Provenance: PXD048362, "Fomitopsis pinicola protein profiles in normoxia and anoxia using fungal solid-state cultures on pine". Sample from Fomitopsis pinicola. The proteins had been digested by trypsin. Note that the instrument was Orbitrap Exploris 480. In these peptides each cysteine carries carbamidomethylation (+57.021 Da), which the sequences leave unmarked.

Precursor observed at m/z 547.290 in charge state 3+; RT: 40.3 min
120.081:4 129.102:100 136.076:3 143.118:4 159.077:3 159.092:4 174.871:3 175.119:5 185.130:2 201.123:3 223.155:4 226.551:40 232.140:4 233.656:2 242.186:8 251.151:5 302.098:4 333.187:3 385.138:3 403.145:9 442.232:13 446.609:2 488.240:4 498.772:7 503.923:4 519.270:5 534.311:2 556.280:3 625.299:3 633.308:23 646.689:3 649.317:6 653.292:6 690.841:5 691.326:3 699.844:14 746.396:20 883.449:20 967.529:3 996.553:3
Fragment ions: [(175.119, "y1"), (232.140, "y2"), (333.187, "y3"), (519.270, "y4"), (633.308, "y5"), (746.396, "y6"), (883.449, "y7"), (442.232, "y7++"), (996.553, "y8"), (498.772, "y8++"), (556.280, "y9++"), (649.317, "y11++"), (699.844, "y12++"), (242.186, "b2"), (690.841, "y12-H2O++"), (691.326, "y12-NH3++"), (159.077, "TG internal"), (223.155, "IH-CO internal"), (251.151, "IH internal"), (302.098, "GED internal"), (403.145, "TGED internal"), (159.092, "imm W")]
Potential peptides:
1. LKTGEDIHINWTGR [99%]
Molecular formula: C72H114N22O22
Explained intensity: 47%
Bond coverage: 11 of 13
Residues the ladder does not order: L1-K2, G4-E5